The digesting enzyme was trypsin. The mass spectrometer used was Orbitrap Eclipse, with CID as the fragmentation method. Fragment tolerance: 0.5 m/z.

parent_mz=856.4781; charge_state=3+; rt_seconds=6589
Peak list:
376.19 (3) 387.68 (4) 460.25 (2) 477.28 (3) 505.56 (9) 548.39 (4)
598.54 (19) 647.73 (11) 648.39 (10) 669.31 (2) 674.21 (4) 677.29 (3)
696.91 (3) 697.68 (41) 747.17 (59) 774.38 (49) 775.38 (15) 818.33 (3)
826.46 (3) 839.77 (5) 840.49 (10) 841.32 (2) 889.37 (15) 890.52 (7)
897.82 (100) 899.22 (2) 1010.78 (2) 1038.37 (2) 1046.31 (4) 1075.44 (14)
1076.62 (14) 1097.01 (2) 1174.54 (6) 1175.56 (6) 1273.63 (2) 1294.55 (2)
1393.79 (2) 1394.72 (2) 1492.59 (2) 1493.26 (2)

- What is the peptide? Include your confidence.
  (tmt)-GRIIPGADADVVVWDPEATK(tmt) - 0.99

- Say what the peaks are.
  376.19 is y1, 387.68 is y5(2+), 477.28 is y2, 505.56 is b8(2+), 548.39 is y3, 598.54 is b10(2+), 647.73 is b11(2+), 669.31 is b4, 677.29 is y4, 697.68 is b12(2+), 747.17 is b13(2+), 774.38 is y5, 775.38 is y5+i, 839.77 is b14(2+), 889.37 is y6, 890.52 is y6+i, 897.82 is b15(2+), 1010.78 is b17(2+), 1046.31 is b18(2+), 1075.44 is y7, 1174.54 is y8, 1273.63 is y9, 1393.79 is b12, 1394.72 is b12+i

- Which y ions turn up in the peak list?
  y1, y2, y3, y4, y5, y6, y7, y8 and y9.